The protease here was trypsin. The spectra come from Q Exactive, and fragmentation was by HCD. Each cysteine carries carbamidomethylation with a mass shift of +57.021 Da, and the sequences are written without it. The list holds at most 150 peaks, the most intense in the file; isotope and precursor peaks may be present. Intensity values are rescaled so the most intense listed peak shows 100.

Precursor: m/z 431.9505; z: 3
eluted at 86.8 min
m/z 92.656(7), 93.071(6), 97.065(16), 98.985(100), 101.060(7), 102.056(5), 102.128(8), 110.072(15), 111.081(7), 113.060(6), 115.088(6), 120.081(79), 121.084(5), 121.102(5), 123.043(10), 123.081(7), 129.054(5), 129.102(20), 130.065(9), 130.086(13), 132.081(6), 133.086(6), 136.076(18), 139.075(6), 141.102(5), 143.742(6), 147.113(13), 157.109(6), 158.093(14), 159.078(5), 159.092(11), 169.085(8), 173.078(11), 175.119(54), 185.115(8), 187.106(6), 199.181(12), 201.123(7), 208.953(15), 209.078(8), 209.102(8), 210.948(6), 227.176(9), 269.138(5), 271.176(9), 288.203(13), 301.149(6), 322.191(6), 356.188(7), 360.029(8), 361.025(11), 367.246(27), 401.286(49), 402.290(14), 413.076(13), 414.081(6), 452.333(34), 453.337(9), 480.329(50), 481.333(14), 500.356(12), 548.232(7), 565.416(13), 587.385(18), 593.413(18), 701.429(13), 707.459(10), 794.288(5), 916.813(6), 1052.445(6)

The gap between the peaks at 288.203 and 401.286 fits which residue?
Gap: 113.083 | Match: leucine or isoleucine (L/I) | Residue mass: 113.084

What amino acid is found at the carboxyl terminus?
R, that is, arginine.

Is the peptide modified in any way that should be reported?
Negative.

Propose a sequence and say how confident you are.
  RPLLLNSVLLR, probability 99%

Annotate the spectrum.
157.109 y1-H2O, 158.093 y1-NH3, 175.119 y1, 271.176 y2-NH3, 288.203 y2, 301.149 internal NSV, 367.246 b3, 401.286 y3, 402.290 y3 13C, 452.333 a4, 453.337 a4 13C, 480.329 b4, 481.333 b4 13C, 500.356 y4, 565.416 a5, 587.385 y5, 593.413 b5, 701.429 y6, 707.459 b6

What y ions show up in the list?
y1, y2, y3, y4, y5 and y6.

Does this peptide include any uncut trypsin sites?
None were missed.